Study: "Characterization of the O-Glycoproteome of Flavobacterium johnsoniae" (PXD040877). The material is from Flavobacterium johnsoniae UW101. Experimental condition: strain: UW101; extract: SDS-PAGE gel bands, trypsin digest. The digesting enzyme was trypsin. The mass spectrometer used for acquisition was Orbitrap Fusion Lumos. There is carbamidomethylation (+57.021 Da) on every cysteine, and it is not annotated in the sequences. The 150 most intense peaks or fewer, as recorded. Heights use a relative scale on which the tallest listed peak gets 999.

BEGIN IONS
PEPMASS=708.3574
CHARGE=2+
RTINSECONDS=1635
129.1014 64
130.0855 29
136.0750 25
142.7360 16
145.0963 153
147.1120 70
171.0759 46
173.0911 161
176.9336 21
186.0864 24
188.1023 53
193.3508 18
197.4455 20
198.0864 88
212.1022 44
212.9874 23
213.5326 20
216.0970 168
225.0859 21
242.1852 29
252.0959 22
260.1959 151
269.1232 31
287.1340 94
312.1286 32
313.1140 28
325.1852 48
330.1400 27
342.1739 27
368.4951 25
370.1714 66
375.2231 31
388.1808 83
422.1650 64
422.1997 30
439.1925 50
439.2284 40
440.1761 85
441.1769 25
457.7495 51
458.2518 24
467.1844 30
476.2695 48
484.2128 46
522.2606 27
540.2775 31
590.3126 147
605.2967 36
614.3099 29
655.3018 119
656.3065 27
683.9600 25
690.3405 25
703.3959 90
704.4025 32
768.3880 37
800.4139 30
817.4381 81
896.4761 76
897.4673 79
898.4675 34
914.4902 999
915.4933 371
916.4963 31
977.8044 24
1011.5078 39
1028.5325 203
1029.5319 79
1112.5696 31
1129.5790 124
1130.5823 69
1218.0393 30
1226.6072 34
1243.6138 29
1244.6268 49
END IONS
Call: TANTNPNLNTDLK, probability 99%
Mods: none; Calculated monoisotopic mass: 1414.7052 Da; Error: -3.5 ppm; Explained intensity: 83%; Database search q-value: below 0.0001
Explained peaks:
y8 914.4902
y8 isotope 915.4933
y9 1028.5325
internal NT 216.0970
b2 173.0911
a2 145.0963
y2 260.1959
y5 590.3126
y10 1129.5790
internal PNLNTD 655.3018
b3 287.1340
y6 703.3959
internal NT-H2O 198.0864
b4 388.1808
y7 817.4381
y8-NH3 897.4673
y9 isotope 1029.5319
y8-H2O 896.4761
y1 147.1120
y10 isotope 1130.5823
b4-H2O 370.1714
y1-H2O 129.1014
internal NT-CO 188.1023
y8^2 457.7495
y4 476.2695
internal PNL 325.1852
b5-H2O 484.2128
internal NP 212.1022
internal NPNL 439.2284
y9-NH3 1011.5078
y8-NH3 isotope 898.4675
y11-NH3 1226.6072
internal NTN-H2O 312.1286
y6 isotope 704.4025
y8 2nd isotope 916.4963
y3 375.2231
b3-H2O 269.1232
internal PNLNT 540.2775
y7-NH3 800.4139
y11 1243.6138
y1-NH3 130.0855
y2-H2O 242.1852
internal NLN 342.1739
internal PNLNTD isotope 656.3065
internal NTN 330.1400
internal AN 186.0864
y8^2 isotope 458.2518